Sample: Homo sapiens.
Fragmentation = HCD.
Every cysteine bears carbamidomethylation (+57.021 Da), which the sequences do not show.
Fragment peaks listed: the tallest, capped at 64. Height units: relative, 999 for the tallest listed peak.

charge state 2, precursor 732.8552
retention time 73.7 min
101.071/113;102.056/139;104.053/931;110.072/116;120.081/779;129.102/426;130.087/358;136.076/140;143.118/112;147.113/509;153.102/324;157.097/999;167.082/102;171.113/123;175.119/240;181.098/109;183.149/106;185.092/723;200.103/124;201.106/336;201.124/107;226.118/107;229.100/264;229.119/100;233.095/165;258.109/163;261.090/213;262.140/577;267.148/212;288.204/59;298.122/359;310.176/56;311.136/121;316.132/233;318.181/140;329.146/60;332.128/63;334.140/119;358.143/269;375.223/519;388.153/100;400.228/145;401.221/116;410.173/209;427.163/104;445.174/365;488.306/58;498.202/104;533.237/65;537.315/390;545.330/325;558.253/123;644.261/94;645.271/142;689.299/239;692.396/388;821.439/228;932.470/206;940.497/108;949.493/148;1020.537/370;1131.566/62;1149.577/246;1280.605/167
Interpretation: SPMEAQEFGILDK (confidence 0.99)
Explained intensity: 79%; Bond coverage: 11 of 12; Source protein: ATP-dependent Clp protease proteolytic subunit, mitochondrial (CLPP, Q16740); Stretches of unproven order: S1-P2
Peak assignments:
101.071/113 [immonium Q];102.056/139 [immonium E];104.053/931 [immonium M];110.072/116 [n/a];120.081/779 [immonium F];129.102/426 [y(1)-H2O];130.087/358 [y(1)-NH3];136.076/140 [n/a];143.118/112 [int(GI-CO)];147.113/509 [y(1)];153.102/324 [n/a];157.097/999 [a(2)];167.082/102 [b(2)-H2O];171.113/123 [int(GI)];175.119/240 [n/a];181.098/109 [n/a];183.149/106 [n/a];185.092/723 [b(2)];200.103/124 [int(AQ)];201.106/336 [int(PM-CO)];201.124/107 [int(LD-CO)];226.118/107 [n/a];229.100/264 [int(PM)];229.119/100 [int(LD)];233.095/165 [int(ME-CO)];258.109/163 [int(QE)];261.090/213 [int(ME)];262.140/577 [y(2)];267.148/212 [n/a];288.204/59 [n/a];298.122/359 [b(3)-H2O];310.176/56 [n/a];311.136/121 [int(EAQ-H2O)];316.132/233 [b(3)];318.181/140 [int(FGI)];329.146/60 [int(EAQ)];332.128/63 [int(MEA)];334.140/119 [int(EFG)];358.143/269 [int(PME)];375.223/519 [y(3)];388.153/100 [n/a];400.228/145 [n/a];401.221/116 [n/a];410.173/209 [n/a];427.163/104 [b(4)-H2O];445.174/365 [b(4)];488.306/58 [y(4)];498.202/104 [b(5)-H2O];533.237/65 [n/a];537.315/390 [n/a];545.330/325 [y(5)];558.253/123 [n/a];644.261/94 [n/a];645.271/142 [n/a];689.299/239 [n/a];692.396/388 [y(6)];821.439/228 [y(7)];932.470/206 [y(8)-NH3];940.497/108 [n/a];949.493/148 [y(8)];1020.537/370 [y(9)];1131.566/62 [y(10)-H2O];1149.577/246 [y(10)];1280.605/167 [y(11)]